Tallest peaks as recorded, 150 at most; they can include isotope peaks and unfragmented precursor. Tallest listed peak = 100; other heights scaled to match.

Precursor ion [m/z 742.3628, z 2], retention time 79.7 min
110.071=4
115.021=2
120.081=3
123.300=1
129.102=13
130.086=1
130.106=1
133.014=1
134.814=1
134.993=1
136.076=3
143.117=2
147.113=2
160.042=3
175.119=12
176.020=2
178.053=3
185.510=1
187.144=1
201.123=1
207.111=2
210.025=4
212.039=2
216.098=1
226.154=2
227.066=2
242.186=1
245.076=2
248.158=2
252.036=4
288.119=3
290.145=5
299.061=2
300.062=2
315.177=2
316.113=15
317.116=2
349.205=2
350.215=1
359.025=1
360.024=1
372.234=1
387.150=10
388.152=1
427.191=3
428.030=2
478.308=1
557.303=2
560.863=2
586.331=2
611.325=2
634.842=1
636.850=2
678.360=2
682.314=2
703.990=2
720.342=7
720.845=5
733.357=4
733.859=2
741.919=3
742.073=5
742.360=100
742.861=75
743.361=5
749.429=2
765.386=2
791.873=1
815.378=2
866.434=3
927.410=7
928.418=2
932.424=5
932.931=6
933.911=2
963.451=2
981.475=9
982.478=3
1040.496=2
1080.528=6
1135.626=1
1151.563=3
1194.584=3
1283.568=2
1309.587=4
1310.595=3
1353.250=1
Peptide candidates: {"TGREIPYTFEDR": "90%"}
Chemical formula: C65H98N18O22 | Matched intensity: 55% | Cleavages seen: 5 of 11 | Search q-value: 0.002 | Species: Homo sapiens | Measured neutral mass: 1482.711 Da | Order taken from the database: T1-R3, P6-E10
Peaks accounted for: y1 at 175.119; y2 at 290.145; y7 at 927.410; y8 at 1040.496; b3 at 315.177; b5 at 557.303; b10 at 1194.584; b11 at 1309.587; b4-NH3 at 427.191; prec-H2O^2+ at 733.357; prec^2+ at 742.360; immonium F at 120.081; immonium Y at 136.076; prec-H2O^2+ iso1 at 733.859; prec^2+ iso1 at 742.861; prec^2+ iso2 at 743.361; y7 iso1 at 928.418; b11 iso1 at 1310.595

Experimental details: The study covers Homo sapiens and Mus musculus. The peptides come from proteins digested with trypsin. Data were collected on Q Exactive.